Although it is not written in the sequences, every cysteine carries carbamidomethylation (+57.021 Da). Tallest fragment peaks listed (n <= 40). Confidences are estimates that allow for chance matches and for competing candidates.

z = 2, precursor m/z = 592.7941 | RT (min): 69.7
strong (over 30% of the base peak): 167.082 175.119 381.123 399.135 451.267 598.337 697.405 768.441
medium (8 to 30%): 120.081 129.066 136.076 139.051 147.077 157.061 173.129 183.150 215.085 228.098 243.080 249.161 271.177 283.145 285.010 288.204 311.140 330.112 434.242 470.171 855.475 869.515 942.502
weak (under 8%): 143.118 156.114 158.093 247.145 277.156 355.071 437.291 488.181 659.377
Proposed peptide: (-17.03)-QMSSAVFYLR
Assignment confidence: 99%
Modified residues: cyclisation to pyroglutamate on the N-terminus; Formula: C54H81N13O15S; Precursor mass error: +3.4 ppm; Bonds covered: 8 of 9; Neutral mass: 1183.574 Da; Order not fixed by the main ion series: Q1-M2
Ion assignments: 120.08 is F immonium | 136.08 is Y immonium | 158.09 is y1-17 | 175.12 is y1 | 215.09 is a2 | 243.08 is b2 | 247.15 is internal VF | 249.16 is internal YL-28 | 271.18 is y2-17 | 277.16 is internal YL | 283.15 is internal FY-28 | 288.20 is y2 | 311.14 is internal FY | 330.11 is b3 | 399.14 is b4-18 | 434.24 is y3-17 | 451.27 is y3 | 470.17 is b5-18 | 488.18 is b5 | 598.34 is y4 | 697.41 is y5 | 768.44 is y6 | 855.48 is y7 | 942.50 is y8

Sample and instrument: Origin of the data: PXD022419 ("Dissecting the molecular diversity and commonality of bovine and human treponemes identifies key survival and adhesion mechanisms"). Conditions of this sample: material: cell pellet. For digestion, trypsin was used. Run on Q Exactive.